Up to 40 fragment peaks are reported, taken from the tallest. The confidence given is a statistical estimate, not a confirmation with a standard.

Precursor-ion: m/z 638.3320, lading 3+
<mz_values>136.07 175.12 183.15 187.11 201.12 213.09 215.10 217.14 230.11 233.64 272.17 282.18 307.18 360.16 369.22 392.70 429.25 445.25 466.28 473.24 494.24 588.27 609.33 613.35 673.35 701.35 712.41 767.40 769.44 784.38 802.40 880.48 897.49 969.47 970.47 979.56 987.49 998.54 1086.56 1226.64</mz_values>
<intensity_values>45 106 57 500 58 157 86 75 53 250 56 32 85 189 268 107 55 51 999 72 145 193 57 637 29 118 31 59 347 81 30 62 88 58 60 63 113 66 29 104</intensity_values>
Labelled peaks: [(175.12, "y1"), (272.17, "y2"), (369.22, "y3"), (466.28, "y4"), (233.64, "y4 2+"), (613.35, "y5"), (307.18, "y5 2+"), (712.41, "y6"), (769.44, "y7"), (897.49, "y8"), (998.54, "y9"), (1226.64, "y11"), (215.10, "b2"), (187.11, "a2"), (213.09, "int PD"), (230.11, "int TQ"), (360.16, "int PDF"), (473.24, "int PDFI"), (588.27, "int PDFID"), (701.35, "int PDFIDL")]
ID: DVPDFIDLTQGVFPPPR
Reliability: 0.99
Modifications: none
Molecular formula: C89H133N21O26
Share of listed intensity explained: 78%
Backbone bonds with an ion: 11 of 16
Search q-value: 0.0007
Precursor neutral mass: 1911.974 Da
Residues whose order the peaks leave open: D1-V2, P3-I6, D7-L8

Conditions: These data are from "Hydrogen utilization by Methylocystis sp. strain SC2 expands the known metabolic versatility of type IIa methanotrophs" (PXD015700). Biological source: Methylocystis hydrogenophila. Conditions of this sample: strain: SC2; material: cells. Peptides were generated by digestion with trypsin. The spectra were recorded on Q Exactive.